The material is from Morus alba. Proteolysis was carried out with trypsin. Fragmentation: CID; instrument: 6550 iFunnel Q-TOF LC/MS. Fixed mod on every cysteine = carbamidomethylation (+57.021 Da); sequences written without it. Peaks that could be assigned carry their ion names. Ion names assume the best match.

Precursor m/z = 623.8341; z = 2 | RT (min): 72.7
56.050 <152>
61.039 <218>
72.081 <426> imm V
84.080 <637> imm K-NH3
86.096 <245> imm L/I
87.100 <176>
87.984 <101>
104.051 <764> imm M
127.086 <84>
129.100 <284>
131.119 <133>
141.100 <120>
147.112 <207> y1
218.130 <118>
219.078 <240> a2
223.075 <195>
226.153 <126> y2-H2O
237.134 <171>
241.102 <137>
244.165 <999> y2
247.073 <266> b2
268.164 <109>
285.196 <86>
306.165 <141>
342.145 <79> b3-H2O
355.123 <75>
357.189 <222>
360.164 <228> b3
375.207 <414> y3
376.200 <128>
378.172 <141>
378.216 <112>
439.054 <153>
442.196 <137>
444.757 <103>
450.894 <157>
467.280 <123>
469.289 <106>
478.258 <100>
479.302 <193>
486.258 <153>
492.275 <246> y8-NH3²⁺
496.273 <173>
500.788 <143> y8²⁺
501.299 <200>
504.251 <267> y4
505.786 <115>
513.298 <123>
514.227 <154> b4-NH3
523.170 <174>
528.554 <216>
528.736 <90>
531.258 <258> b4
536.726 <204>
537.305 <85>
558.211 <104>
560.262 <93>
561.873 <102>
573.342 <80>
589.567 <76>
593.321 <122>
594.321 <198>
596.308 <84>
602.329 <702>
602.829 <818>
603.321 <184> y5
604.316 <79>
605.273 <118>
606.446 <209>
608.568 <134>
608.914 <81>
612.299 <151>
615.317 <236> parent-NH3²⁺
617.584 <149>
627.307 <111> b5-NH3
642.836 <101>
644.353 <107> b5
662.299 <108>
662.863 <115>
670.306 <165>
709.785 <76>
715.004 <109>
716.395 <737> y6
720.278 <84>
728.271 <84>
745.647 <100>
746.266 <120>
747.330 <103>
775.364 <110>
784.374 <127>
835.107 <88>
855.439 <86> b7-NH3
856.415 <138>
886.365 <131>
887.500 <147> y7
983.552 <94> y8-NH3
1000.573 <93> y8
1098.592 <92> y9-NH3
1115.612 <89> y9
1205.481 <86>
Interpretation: MDLK[+43.0058]IVEMPK
Assignment confidence: 0.45
Not ruled out: MDLK[+43.0058]LVEMPK (0.45)
Observed mass: 1245.654 Da